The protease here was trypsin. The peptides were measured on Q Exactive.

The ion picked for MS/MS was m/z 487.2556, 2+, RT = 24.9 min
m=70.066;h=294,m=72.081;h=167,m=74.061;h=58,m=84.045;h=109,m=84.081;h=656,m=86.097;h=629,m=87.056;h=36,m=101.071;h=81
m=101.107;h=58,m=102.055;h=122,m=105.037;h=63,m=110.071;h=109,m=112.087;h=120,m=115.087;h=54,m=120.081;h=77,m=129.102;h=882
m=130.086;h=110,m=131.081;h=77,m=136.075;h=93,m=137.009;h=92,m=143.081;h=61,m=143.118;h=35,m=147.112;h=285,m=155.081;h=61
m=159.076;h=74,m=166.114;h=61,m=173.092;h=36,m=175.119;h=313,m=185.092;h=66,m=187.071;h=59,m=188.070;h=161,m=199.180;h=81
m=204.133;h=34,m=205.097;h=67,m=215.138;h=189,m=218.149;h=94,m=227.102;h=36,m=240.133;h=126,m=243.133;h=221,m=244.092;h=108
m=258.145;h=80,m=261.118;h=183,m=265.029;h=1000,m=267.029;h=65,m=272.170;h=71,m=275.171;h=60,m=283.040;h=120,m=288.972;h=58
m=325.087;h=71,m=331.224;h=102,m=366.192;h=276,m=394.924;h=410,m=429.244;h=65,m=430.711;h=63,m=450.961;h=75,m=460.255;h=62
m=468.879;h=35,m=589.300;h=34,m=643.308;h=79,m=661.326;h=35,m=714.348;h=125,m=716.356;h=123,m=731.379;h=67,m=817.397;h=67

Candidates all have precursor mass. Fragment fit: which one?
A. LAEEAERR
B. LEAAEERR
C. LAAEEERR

The answer is B.

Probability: 99%
Ion assignments: 84.045 is imm(E-H2O), 86.097 is imm(L/I), 102.055 is imm(E), 112.087 is imm(R-NH3), 175.119 is y_1, 215.138 is a_2, 243.133 is b_2, 331.224 is y_2, 366.192 is y_6++, 430.711 is y_7++, 460.255 is y_3, 589.300 is y_4, 643.308 is y_5-NH3, 714.348 is y_6-NH3, 731.379 is y_6